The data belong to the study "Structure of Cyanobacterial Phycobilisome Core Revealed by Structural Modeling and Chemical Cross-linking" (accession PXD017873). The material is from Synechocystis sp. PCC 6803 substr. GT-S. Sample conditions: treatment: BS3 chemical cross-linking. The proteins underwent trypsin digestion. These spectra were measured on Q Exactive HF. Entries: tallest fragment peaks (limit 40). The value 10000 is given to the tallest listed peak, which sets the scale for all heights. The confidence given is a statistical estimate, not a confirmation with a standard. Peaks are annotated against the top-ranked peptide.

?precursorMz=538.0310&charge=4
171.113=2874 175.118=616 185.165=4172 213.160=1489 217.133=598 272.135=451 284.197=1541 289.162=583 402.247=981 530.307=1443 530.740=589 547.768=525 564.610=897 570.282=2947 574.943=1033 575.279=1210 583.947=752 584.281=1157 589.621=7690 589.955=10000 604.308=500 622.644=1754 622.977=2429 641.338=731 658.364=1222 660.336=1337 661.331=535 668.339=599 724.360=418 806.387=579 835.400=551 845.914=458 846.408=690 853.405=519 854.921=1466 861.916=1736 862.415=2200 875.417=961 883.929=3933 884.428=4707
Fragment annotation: y_1 175.12 | y_2 289.16 | y_3 402.25 | y_4 530.31 | y_5 658.36 | y_13++ 835.40 | y_14++ 883.93 | b_2 171.11 | b_3 284.20 | y_2-NH3 272.14 | y_5-NH3 641.34 | y_14-NH3++ 875.42 | y_14++ isotope 884.43
Top candidate: AVIVPFEQLNQTLQQINR with a calcium ion in place of two protons (+37.947 Da) (unlocalised) - highly likely, 90%
Protein's organism: Synechocystis sp.